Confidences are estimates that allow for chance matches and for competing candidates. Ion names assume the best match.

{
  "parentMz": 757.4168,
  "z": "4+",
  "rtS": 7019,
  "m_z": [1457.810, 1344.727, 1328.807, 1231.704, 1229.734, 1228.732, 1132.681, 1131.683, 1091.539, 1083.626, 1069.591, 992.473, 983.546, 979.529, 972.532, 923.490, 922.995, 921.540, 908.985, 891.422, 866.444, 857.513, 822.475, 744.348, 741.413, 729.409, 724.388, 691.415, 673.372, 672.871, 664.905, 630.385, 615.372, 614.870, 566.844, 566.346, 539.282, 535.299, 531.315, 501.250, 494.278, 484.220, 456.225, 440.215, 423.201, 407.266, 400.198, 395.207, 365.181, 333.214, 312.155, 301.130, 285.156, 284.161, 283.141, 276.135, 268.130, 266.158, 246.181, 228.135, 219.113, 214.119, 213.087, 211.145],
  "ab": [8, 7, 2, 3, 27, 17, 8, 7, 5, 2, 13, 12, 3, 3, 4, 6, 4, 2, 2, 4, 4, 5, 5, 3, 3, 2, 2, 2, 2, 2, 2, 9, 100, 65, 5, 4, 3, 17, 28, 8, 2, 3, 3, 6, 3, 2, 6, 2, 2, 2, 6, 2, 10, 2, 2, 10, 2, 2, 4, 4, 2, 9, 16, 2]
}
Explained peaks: b2 at 214.12 | y2 at 246.18 | y5(2+) at 266.16 | int(VQG) at 285.16 | int(PDV) at 312.16 | y3 at 333.21 | int(KEH) at 395.21 | b3 at 400.20 | int(PEVN) at 440.22 | b4-NH3 at 484.22 | b4 at 501.25 | y5 at 531.32 | y10(2+) at 535.30 | int(PDVQV) at 539.28 | y6 at 630.39 | y7-NH3 at 741.41 | y8 at 857.51 | b15(2+) at 866.44 | b16(2+) at 923.00 | b16(2+) 13C at 923.49 | y9 at 972.53 | b17(2+) at 979.53 | y10 at 1069.59
Plausible peptides:
1. VNWTPEVNKEHLVQGLLPDVQVPTSVK (90%)
Modified residues: none
Elemental formula: C137H220N36O41
Calculated mass: 3025.6237 Da
Bond coverage: 12 of 26
Source protein: Structural maintenance of chromosomes flexible hinge domain-containing protein 1 (Smchd1, Q6P5D8)
Residues: 1094-1120
Neutral mass: 3025.638 Da

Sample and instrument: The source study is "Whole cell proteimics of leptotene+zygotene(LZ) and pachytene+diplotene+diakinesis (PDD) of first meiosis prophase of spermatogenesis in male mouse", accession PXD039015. The sample analysed here came from Mus musculus. The protease used was trypsin. Spectra from Q Exactive Plus, fragmentation method HCD.